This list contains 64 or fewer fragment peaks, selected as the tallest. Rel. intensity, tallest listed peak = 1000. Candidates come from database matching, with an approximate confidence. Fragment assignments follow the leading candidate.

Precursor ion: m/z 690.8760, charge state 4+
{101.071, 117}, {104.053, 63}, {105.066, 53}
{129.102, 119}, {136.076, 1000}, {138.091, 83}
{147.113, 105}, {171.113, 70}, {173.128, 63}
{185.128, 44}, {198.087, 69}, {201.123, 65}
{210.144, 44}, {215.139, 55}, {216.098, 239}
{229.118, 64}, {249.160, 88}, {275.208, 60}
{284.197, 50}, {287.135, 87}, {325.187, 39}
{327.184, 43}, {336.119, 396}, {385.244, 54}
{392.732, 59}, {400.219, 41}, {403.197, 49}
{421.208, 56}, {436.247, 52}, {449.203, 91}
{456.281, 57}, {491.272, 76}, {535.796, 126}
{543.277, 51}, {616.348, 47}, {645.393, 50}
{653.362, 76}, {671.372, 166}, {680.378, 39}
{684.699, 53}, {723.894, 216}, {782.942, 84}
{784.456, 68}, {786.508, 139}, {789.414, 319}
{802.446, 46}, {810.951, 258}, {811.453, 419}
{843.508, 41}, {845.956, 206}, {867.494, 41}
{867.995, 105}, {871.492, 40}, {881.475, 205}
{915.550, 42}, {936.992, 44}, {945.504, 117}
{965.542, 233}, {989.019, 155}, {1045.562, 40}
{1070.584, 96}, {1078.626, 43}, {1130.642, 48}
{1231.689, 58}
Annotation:
  147.11 y1 +K
  275.21 y2 +K
  786.51 y7
  915.55 y8 +E
  1130.64 y10 +SQ
  1231.69 y11 +T
  616.35 y11++
  680.38 y12++ +Q
  723.89 y13++ +S
  789.41 y14++ +M
  845.96 y15++ +L
  881.48 y16++ +A
  945.50 y17++ +Q
  989.02 y18++ +S
  1045.56 y19++ +I
  171.11 b2 +LG
  284.20 b3 +L
  385.24 b4 +T
  456.28 b5 +A
  671.37 b7 +SQ
  784.46 b8 +I
  871.49 b9 +S
  1070.58 b11 +QA
  129.10 y1-H2O
  936.99 y17-NH3++
  653.36 b7-H2O
  287.14 internal ASQ
  400.22 internal ASQI
  101.07 immonium Q
  104.05 immonium M
Peptide call: LGLTASQISQALMSQTSQEPLTTVKK 0.99
Modified residues: none; Monoisotopic mass: 2759.4739 Da; Error: +0.4 ppm; Intensity explained: 41%; Cleavages seen: 18 of 25; Stretches of unproven order: L1-G2, S6-Q7, S17-Q18, P20-V24

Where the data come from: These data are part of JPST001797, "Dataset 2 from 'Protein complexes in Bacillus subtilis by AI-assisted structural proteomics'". The sample derives from Bacillus subtilis subsp. subtilis str. 168. Recorded for this sample: strain: 168; material: cell debris (insoluble fraction); treatment: in-cell crosslinking with DSSO; fraction: SCX 4, SEC 7. enzyme=trypsin. The measurements were made on Q Exactive HF.